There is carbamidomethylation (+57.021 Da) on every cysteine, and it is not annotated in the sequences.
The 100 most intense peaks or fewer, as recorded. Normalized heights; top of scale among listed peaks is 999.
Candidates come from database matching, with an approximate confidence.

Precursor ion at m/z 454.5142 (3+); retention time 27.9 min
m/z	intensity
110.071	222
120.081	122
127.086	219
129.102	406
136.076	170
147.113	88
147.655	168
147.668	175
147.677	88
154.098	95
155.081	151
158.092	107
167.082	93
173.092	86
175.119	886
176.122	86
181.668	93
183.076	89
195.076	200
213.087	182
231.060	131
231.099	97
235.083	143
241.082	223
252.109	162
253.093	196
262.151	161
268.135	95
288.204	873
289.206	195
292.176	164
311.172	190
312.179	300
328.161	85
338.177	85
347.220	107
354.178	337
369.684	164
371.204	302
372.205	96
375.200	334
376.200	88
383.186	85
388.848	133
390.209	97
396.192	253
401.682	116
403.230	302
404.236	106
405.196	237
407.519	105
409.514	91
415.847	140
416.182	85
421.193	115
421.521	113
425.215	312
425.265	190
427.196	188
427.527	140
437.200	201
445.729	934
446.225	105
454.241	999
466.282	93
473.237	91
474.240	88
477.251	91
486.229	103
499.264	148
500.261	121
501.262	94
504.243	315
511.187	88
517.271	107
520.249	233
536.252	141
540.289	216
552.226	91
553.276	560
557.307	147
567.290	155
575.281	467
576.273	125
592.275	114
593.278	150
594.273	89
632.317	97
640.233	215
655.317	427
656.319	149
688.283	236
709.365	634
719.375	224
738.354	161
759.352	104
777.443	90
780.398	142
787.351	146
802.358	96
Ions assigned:
Imm-H	110.071
y1-NH3	158.092
y1	175.119
y1 isotope	176.122
a2	231.099
b2-H2O	241.082
y2	312.179
y5^2+	328.161
y6-CH4SO^2+	369.684
y6^2+	401.682
y3	425.265
y7^2+	437.200
y4	540.289
y9^2+	552.226
y5	655.317
y5 isotope	656.319
y6-CH4SO	738.354
y6	802.358
Interpretation: EEDDAM[+15.9949]DDLHR, probability 0.99
Modifications: oxidation on M6
Elemental formula: C52H80N16O25S
Calculated mass: 1360.5201 Da
Precursor mass error: +0.5 ppm
Cleavages seen: 8 of 10
Precursor neutral mass: 1360.521 Da
Order taken from the database: none
Apparently also in the isolation window: QAGVQYSR (2+, m/z 454.73): y2 262.151, y3 425.215, y4 553.276, y6 709.365, y7 780.398

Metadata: The sample was obtained from Mycobacterium tuberculosis H37Rv. Digestion enzyme: trypsin. Measured on Orbitrap Eclipse.